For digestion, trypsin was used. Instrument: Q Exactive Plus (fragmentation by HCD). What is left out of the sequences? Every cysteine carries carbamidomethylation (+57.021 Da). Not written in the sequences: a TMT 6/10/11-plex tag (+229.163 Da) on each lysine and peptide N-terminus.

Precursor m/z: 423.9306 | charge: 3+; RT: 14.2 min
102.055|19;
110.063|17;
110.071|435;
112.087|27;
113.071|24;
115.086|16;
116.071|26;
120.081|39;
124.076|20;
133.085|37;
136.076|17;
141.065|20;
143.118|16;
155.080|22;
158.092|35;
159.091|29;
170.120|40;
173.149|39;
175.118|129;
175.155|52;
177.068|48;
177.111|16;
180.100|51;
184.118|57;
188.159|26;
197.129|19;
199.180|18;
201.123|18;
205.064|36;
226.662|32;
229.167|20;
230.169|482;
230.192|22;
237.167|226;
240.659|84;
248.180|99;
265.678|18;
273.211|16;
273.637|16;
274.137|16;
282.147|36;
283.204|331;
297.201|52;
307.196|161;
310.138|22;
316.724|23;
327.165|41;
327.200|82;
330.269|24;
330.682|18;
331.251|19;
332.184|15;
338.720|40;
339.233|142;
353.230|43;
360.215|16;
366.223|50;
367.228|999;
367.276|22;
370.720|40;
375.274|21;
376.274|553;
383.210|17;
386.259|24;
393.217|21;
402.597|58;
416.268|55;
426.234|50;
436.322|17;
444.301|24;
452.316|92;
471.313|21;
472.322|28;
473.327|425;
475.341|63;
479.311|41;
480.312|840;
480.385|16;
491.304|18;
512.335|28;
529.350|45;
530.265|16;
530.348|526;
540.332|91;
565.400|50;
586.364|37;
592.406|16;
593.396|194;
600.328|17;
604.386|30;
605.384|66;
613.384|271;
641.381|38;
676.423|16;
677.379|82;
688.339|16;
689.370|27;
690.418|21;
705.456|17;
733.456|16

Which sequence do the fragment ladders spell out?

A neutral mass of 1268.770 Da follows from the precursor at m/z 423.9306 with charge 3+.

y series | from C-terminus | start H2O + H+ (19.018):
y1 376.274: +357.256 = K(+229.16)
y2 473.327: +97.053 = P
y3 530.348: +57.021 = G
y4 677.379: +147.031 = M(+15.99)
Gap from the last y ion to MH+: 592.40 = a stretch of undetermined residues

b fragments, read from the N-terminus, starting with one proton (1.007):
b1 367.228: +366.221 = H with the terminal +229.16
b2 480.312: +113.084 = L/I
b3 593.396: +113.084 = L/I

The peptide assignment is HLIM[+15.9949]GPK, for which the calculated mass is 1268.768 Da. The mass differences alone cannot distinguish L from I.

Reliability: 99%
What each peak is: 110.07 is immonium H, 155.08 is GP internal, 177.07 is M[+15.9949]G-CO internal, 184.12 is b1²⁺, 205.06 is M[+15.9949]G internal, 230.17 is intact tag, 237.17 is y2²⁺, 240.66 is b2²⁺, 265.68 is y3²⁺, 297.20 is b3²⁺, 330.68 is y4-NH3²⁺, 339.23 is a1, 367.23 is b1, 370.72 is b4²⁺, 376.27 is y1, 402.60 is prec-CH4SO³⁺, 452.32 is a2, 473.33 is y2, 480.31 is b2, 512.34 is y3-H2O, 530.35 is y3, 565.40 is a3, 593.40 is b3, 613.38 is y4-CH4SO, 677.38 is y4, 733.46 is b5-CH4SO